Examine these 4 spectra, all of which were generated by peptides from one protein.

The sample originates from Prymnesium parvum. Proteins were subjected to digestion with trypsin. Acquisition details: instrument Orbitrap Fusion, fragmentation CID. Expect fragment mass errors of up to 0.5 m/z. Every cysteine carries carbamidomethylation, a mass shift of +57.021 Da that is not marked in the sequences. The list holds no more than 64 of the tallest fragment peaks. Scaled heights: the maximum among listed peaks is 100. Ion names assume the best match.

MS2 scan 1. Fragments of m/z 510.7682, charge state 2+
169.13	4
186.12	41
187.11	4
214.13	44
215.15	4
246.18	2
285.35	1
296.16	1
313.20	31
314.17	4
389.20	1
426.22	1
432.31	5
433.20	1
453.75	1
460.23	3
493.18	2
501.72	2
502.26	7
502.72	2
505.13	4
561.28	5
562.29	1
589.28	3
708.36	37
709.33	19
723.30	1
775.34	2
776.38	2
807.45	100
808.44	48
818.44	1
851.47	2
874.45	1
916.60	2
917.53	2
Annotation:
  246.18 y2
  708.36 y6
  807.45 y7
  214.13 b2
  313.20 b3
  460.23 b4
  589.28 b5
  775.34 b7
  874.45 b8
  296.16 b3-NH3
  186.12 a2
  501.72 p-H2O(2+)
  709.33 y6 isotope
  808.44 y7 isotope
Candidate sequences:
1. NVVFEGEVK	0.99

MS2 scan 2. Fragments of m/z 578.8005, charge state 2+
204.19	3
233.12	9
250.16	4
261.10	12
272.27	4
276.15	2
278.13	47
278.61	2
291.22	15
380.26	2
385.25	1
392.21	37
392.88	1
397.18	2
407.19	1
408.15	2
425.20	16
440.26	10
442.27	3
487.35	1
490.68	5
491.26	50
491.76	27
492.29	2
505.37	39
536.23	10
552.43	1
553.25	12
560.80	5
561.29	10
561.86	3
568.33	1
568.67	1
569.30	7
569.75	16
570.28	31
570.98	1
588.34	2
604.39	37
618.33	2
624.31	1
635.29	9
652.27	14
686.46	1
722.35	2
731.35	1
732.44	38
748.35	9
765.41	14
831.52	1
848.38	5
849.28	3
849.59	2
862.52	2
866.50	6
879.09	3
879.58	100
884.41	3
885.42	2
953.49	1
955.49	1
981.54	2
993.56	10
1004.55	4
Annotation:
  204.19 y2
  291.22 y3
  392.21 y4
  505.37 y5
  604.39 y6
  732.44 y7
  879.58 y8
  440.26 y8(2+)
  993.56 y9
  278.13 b2
  425.20 b3
  553.25 b4
  652.27 b5
  765.41 b6
  866.50 b7
  953.49 b8
  261.10 b2-NH3
  536.23 b4-NH3
  635.29 b5-NH3
  748.35 b6-NH3
  848.38 b7-H2O
  250.16 a2
  397.18 a3
  570.28 p-H2O(2+)
  849.28 b7-H2O isotope
Candidate sequences:
1. YNFQVLTSGK	0.99

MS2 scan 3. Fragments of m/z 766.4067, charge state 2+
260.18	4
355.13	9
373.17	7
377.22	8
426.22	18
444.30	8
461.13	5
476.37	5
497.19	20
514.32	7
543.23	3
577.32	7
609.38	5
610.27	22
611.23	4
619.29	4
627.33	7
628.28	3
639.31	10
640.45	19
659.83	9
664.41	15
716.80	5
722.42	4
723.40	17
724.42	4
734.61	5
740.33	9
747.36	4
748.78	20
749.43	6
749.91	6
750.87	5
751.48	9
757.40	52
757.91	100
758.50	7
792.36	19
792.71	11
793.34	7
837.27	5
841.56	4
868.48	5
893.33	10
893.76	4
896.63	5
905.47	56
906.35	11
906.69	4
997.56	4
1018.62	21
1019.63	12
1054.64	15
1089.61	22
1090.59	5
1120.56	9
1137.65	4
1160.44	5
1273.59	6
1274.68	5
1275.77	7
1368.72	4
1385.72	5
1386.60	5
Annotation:
  377.22 y3
  476.37 y4
  577.32 y5
  664.41 y6
  792.36 y7
  905.47 y8
  1018.62 y9
  1089.61 y10
  514.32 b5
  627.33 b6
  740.33 b7
  868.48 b8
  355.13 b3-NH3
  426.22 b4-NH3
  497.19 b5-NH3
  609.38 b6-H2O
  610.27 b6-NH3
  722.42 b7-H2O
  723.40 b7-NH3
  1137.65 b11-H2O
  1368.72 b13-NH3
  757.40 p-H2O(2+)
  611.23 b6-NH3 isotope
  628.28 b6 isotope
  724.42 b7-NH3 isotope
  906.35 y8 isotope
  1019.63 y9 isotope
  1090.59 y10 isotope
Candidate sequences:
1. QENAALLQSTVMVK	0.99

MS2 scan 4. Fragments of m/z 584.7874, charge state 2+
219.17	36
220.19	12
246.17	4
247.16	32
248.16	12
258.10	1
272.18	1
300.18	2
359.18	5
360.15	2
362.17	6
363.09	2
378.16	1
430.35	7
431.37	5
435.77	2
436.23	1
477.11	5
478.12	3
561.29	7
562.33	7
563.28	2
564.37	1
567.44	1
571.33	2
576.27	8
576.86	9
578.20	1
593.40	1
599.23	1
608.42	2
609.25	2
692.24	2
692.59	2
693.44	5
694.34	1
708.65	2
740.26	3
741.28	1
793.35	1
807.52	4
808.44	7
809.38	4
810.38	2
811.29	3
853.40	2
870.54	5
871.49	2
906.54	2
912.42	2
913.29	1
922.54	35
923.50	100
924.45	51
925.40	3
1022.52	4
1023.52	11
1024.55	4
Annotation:
  246.17 y2
  359.18 y3
  430.35 y4
  561.29 y5
  807.52 y7
  922.54 y8
  247.16 b2
  362.17 b3
  477.11 b4
  608.42 b5
  923.50 b8
  1022.52 b9
  219.17 a2
  360.15 y3 isotope
  363.09 b3 isotope
  924.45 b8 isotope
Candidate sequences:
1. FVDDMMALVK	0.99

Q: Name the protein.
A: UTP--glucose-1-phosphate uridylyltransferase (AB1Y20_007697, A0AB34IXM8).

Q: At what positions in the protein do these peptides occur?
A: YNFQVLTSGK (48-57), QENAALLQSTVMVK (80-93), FVDDMMALVK (421-430), NVVFEGEVK (453-461).

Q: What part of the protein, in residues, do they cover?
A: Coverage 9% (43/484 residues).